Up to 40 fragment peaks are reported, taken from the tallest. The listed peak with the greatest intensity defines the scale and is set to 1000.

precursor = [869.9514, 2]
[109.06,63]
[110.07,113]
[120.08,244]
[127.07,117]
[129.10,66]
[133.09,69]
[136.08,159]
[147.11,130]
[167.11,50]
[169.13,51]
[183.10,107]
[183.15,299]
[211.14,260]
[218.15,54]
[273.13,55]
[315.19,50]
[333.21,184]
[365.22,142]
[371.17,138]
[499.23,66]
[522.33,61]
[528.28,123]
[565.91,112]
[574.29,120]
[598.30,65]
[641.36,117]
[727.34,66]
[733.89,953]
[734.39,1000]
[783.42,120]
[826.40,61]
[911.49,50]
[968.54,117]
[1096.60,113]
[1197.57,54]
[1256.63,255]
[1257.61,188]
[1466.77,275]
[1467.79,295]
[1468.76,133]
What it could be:
#1 [Acetyl]-MVPLC[Carbamidomethyl]QVEVLYFAK (99%)
Modifications: acetylation on the N-terminus and carbamidomethylation on C5; Calculated mass: 1737.8834 Da; Mass error: +2.8 ppm; Bonds covered: 10 of 13; Protein: Molybdopterin synthase sulfur carrier subunit (MOCS2, O96033); Position in protein: 1-14; Protein's organism: Homo sapiens; Precursor neutral mass: 1737.888 Da
Matched peaks: 120.08 immonium F, 129.10 y1-H2O, 136.08 immonium Y, 147.11 y1, 183.15 int PL-CO, 211.14 int PL, 218.15 y2, 273.13 b2, 365.22 y3, 371.17 int PLC[Carbamidomethyl], 499.23 int PLC[Carbamidomethyl]Q, 528.28 y4, 598.30 int PLC[Carbamidomethyl]QV, 641.36 y5, 727.34 int PLC[Carbamidomethyl]QVE, 733.89 y12 2+, 734.39 y12 2+ M+1, 783.42 y13 2+, 968.54 y8, 1096.60 y9, 1256.63 y10, 1466.77 y12

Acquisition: The sample was obtained from Homo sapiens. Recorded for this sample: material: breast tumour tissue (FFPE) spiked with super-SILAC mix. Enzymatic digestion was performed using trypsin. Fragmented using HCD.